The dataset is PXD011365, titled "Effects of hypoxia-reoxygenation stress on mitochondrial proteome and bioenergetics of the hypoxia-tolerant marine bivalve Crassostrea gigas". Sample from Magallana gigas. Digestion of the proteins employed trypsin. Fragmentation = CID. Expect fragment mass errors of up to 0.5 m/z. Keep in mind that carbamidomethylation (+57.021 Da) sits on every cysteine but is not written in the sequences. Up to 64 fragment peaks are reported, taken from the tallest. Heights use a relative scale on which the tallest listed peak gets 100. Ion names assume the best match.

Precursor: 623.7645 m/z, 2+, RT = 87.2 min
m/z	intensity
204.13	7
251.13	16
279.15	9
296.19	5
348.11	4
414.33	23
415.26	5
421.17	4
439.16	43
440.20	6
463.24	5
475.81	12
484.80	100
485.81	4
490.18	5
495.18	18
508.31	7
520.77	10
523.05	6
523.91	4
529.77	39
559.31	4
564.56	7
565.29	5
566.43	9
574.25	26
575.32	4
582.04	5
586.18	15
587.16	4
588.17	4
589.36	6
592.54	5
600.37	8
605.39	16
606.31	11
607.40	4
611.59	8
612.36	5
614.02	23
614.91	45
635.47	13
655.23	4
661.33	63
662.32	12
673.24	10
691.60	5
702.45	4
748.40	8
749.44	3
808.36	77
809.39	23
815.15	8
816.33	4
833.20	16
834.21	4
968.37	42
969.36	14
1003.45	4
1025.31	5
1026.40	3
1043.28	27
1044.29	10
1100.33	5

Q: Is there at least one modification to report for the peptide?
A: Negative.

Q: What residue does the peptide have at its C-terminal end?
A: Lysine (K)

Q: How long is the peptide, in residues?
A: A total of 10 residues.

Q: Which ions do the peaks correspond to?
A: 204.13: y2 +GK, 414.33: y4 +PL, 574.25: y5 +C, 661.33: y6 +S, 808.36: y7 +F, 968.37: y8 +C, 484.80: y8 2+, 566.43: y9 2+ +Y, 279.15: b2 +DY, 439.16: b3 +C, 586.18: b4 +F, 673.24: b5 +S, 833.20: b6 +C, 1043.28: b8 +PL, 1100.33: b9 +G, 475.81: y8-H2O 2+, 421.17: b3-H2O, 655.23: b5-H2O, 815.15: b6-H2O, 1025.31: b8-H2O, 251.13: a2, 614.91: precursor-H2O 2+, 415.26: y4 iso1, 440.20: b3 iso1, 575.32: y5 iso1, 587.16: b4 iso1, 662.32: y6 iso1, 809.39: y7 iso1, 816.33: b6-H2O iso1, 834.21: b6 iso1, 969.36: y8 iso1, 1026.40: b8-H2O iso1, 1044.29: b8 iso1

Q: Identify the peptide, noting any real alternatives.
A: DYCFSCPLGK, 99%

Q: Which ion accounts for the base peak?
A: m/z 484.80 is identified as y8 2+, representing the last 8 residues (CFSCPLGK), charge 2+.

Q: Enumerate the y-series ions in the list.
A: y2, y4, y5, y6, y7, y8 and y9.

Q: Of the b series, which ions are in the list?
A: b2, b3, b4, b5, b6, b8 and b9.